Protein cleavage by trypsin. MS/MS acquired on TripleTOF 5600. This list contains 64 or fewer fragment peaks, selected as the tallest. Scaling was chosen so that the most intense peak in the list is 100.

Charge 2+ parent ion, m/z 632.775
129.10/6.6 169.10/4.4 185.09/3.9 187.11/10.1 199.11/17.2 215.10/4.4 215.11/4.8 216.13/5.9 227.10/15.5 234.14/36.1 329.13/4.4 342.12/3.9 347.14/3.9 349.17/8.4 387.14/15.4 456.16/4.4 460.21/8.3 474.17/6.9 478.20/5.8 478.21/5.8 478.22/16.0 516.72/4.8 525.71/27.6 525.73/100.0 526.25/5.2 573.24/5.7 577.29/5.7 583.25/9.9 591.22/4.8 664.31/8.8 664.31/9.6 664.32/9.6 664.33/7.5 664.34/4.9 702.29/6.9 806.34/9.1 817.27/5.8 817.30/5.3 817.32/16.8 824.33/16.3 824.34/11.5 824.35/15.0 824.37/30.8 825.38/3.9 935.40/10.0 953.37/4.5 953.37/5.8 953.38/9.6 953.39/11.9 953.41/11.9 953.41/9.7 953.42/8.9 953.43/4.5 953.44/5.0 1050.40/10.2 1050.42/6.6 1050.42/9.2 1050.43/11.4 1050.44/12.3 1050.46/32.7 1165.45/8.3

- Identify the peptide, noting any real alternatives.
  VDPEC[Carbamidomethyl]SVEDSK, probability 99%

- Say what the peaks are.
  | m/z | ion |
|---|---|
| 234.14 | y2 |
| 349.17 | y3 |
| 478.21 | y4 |
| 577.29 | y5 |
| 664.31 | y6 |
| 824.35 | y7 |
| 953.38 | y8 |
| 1050.44 | y9 |
| 525.73 | y9^2 |
| 1165.45 | y10 |
| 583.25 | y10^2 |
| 215.10 | b2 |
| 129.10 | y1-H2O |
| 460.21 | y4-H2O |
| 806.34 | y7-H2O |
| 935.40 | y8-H2O |
| 516.72 | y9-H2O^2 |
| 187.11 | a2 |

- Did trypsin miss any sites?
  Missed cleavages: none.

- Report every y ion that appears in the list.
  y2, y3, y4, y5, y6, y7, y8, y9 and y10.